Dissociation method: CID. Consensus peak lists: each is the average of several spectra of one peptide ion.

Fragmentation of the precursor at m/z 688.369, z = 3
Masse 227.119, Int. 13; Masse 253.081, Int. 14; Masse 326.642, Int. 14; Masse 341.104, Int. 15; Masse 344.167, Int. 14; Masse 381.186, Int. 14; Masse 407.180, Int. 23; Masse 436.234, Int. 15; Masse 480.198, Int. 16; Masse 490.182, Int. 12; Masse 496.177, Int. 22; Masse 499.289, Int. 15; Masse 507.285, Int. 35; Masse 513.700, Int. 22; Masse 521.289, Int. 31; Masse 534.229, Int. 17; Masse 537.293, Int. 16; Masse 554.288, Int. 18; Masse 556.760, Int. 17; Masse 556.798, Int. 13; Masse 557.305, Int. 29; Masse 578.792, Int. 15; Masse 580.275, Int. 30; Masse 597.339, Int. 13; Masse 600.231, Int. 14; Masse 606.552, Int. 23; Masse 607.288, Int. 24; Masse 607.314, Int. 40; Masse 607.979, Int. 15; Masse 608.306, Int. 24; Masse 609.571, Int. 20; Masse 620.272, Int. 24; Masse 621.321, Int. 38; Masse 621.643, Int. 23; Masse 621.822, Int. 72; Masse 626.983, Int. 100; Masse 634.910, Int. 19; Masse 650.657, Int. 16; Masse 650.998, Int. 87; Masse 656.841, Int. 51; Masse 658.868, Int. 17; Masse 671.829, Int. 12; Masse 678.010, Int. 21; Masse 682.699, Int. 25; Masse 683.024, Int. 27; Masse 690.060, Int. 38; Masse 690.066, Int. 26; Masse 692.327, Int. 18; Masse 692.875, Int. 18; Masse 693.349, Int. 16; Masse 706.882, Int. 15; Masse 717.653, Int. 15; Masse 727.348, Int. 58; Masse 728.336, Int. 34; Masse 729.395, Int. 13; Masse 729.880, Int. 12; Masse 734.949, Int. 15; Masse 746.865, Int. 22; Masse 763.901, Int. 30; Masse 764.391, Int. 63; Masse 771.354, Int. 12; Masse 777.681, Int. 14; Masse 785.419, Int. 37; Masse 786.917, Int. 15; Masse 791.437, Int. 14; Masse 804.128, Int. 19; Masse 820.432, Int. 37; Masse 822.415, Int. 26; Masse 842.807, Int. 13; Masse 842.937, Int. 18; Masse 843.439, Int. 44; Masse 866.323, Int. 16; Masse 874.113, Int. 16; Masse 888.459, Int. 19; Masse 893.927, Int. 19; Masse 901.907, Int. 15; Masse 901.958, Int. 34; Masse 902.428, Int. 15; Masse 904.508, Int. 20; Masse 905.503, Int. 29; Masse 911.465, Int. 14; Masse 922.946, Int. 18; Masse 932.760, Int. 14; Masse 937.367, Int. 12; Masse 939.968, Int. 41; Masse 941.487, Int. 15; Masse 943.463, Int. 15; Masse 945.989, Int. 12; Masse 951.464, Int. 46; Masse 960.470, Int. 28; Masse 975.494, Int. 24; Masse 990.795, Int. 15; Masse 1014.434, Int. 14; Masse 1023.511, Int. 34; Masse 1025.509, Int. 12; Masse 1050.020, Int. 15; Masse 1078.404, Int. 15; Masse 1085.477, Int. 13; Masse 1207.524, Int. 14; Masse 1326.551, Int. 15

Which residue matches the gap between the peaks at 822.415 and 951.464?
gap=129.049; residue=glutamate (E); residue mass=129.043

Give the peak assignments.
y4 at 537.293 | y7 +AVD at 822.415 | y8 +E at 951.464 | y10++ +HA at 580.275 | y14++ at 785.419 | y15++ +N(deam) at 842.937 | y16++ +H at 911.465 | y16+++ at 607.979 | y17++ +G at 939.968 | y17+++ at 626.983 | y18++ +A at 975.494 | y18+++ at 650.657 | b6 at 607.314 | b9 +LLA at 904.508 | b10++ +H at 521.289 | b11++ +A at 556.798 | b12++ +E at 621.321 | b13++ +A at 656.841 | b15++ +VD at 763.901 | b16++ +L at 820.432 | b17++ +Y at 901.958 | y3-NH3 at 407.180 | y11-NH3++ at 607.288 | prec-NH3+++ at 682.699 | y16+++ isotope at 608.306 | prec-NH3+++ isotope at 683.024

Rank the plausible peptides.
IAGHN(deam)ILLAHAEAVDLYNK (near certain, 99%)